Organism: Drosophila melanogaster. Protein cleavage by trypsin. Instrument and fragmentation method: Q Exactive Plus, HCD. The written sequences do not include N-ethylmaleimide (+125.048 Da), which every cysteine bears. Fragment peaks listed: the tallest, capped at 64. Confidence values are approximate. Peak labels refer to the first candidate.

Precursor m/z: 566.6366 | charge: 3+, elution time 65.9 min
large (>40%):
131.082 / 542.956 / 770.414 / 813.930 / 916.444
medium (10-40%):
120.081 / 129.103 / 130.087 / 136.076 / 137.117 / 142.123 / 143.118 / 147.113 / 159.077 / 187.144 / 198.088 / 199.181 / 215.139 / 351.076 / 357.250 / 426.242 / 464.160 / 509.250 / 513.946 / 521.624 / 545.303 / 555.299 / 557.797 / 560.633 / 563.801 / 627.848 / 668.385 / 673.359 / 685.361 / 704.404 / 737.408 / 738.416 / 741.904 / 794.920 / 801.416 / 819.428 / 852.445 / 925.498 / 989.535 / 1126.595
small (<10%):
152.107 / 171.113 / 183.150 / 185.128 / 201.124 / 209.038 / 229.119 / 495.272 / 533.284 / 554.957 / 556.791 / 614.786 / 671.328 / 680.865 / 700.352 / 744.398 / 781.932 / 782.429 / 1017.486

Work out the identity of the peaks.
| m/z | ion |
|---|---|
| 147.11 | y(1) |
| 357.25 | y(3) |
| 704.40 | y(6) |
| 819.43 | y(7) |
| 989.54 | y(9) |
| 495.27 | y(9)^2 |
| 1126.60 | y(10) |
| 563.80 | y(10)^2 |
| 627.85 | y(11)^2 |
| 685.36 | y(12)^2 |
| 741.90 | y(13)^2 |
| 770.41 | y(14)^2 |
| 513.95 | y(14)^3 |
| 813.93 | y(15)^2 |
| 542.96 | y(15)^3 |
| 159.08 | b(2) |
| 614.79 | b(12)^2 |
| 671.33 | b(13)^2 |
| 129.10 | y(1)-18 |
| 130.09 | y(1)-17 |
| 801.42 | y(7)-18 |
| 738.42 | y(14)-64^2 |
| 781.93 | y(15)-64^2 |
| 198.09 | b(3)-18 |
| 131.08 | a(2) |
| 545.30 | parent-64^3 |
| 560.63 | parent-18^3 |
| 143.12 | internal GL-28 |
| 171.11 | internal GL |
| 201.12 | internal LD-28 |
| 229.12 | internal LD |
| 782.43 | y(15)-64^2+i |

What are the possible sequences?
{"ASGLDKHGLDSM[Oxidation]LPIK": "almost certain, 99%"}